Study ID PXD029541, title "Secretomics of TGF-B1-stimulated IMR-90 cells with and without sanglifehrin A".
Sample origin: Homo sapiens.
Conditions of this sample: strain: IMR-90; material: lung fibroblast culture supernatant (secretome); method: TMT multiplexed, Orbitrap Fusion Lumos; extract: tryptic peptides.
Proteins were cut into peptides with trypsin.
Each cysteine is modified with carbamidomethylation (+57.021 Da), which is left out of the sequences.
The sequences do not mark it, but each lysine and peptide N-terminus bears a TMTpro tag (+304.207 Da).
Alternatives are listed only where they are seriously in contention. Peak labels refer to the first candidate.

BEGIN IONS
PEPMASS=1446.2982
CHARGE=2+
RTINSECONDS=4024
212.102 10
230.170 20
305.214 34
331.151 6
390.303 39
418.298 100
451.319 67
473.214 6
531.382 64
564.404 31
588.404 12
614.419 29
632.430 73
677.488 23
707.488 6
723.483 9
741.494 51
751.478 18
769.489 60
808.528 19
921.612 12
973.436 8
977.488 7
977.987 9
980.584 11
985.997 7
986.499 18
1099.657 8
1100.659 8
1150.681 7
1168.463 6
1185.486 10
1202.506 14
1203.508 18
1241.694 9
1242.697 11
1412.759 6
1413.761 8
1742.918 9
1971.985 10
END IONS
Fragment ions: 212.102 int PN, 305.214 cleaved tag, 390.303 a1, 418.298 b1, 451.319 y1, 473.214 int PNFN, 531.382 b2, 564.404 y2, 614.419 b3-H2O, 632.430 b3, 677.488 y3, 741.494 a4, 751.478 b4-H2O, 769.489 b4, 808.528 y4, 921.612 y5, 977.488 b15-NH3^2, 977.987 b15-NH3^2 isotope, 980.584 b6, 985.997 b15^2, 1150.681 y7, 1241.694 b8, 1242.697 b8 isotope, 1412.759 b10, 1413.761 b10 isotope
Suggested sequence: IITHPNFNGNTLDNDIMLIK
Reliability: 0.99
Other candidates: none found
Bonds covered: 13 of 19; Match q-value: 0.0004; Protein's organism: Sus scrofa; Measured neutral mass: 2890.582 Da; Order taken from the database: P5-N6, F7-N8, G9-N10, T11-D13, N14-D15